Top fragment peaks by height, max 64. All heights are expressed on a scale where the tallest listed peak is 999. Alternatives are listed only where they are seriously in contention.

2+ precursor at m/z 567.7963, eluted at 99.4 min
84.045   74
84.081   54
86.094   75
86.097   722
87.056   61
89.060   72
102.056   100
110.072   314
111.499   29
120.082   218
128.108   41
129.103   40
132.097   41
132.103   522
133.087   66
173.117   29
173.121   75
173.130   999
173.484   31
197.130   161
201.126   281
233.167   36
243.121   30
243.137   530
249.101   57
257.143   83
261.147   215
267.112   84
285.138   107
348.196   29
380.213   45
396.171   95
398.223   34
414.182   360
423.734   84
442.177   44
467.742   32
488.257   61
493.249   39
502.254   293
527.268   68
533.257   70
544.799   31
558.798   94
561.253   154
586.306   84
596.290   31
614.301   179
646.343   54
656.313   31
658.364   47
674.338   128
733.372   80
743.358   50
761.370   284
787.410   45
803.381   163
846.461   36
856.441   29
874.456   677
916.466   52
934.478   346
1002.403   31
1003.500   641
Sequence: SLFEHFIEL [secure]
PTMs: none | Theoretical neutral mass: 1133.5757 Da | Backbone bonds with an ion: 7 of 8 | Residues whose order the peaks leave open: S1-L2
Peak identities: 173.130 a2 | 86.097 imm(L/I) | 874.456 b7 | 1003.500 b8 | 243.137 y2-H2O | 132.103 y1 | 414.182 internal FEH | 934.478 y7 | 110.072 imm(H) | 502.254 b8²⁺ | 761.370 b6 | 201.126 b2 | 120.082 imm(F) | 261.147 y2 | 614.301 b5 | 561.253 internal FEHF | 285.138 internal HF | 102.056 imm(E) | 396.171 internal FEH-H2O | 558.798 p-H2O²⁺ | 267.112 internal EH | 586.306 a5 | 257.143 internal HF-CO | 733.372 a6 | 84.045 imm(E-H2O) | 527.268 internal LFEH | 249.101 internal EH-H2O | 916.466 y7-H2O | 743.358 b6-H2O | 658.364 y5 | 787.410 y6 | 493.249 b8-H2O²⁺ | 846.461 a7 | 398.223 internal HFI | 467.742 y7²⁺ | 596.290 b5-H2O | 856.441 b7-H2O | 348.196 b3

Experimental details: Sample organism: Homo sapiens. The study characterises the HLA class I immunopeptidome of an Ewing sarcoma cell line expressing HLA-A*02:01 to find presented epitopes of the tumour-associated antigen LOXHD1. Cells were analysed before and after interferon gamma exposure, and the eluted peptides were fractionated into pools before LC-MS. Recorded for this sample: run type: fraction series; strain: SK-N-MC expressing HLA-A*02:01; material: cells; health: Ewing sarcoma; treatment: interferon gamma; dose: 100 IU/mL; time: 24 h; extract: HLA class I peptides (bb7.2 immunoprecipitation); fraction: 4. Protease treatment was omitted before the peptides were measured. These are HCD spectra acquired on Orbitrap Fusion.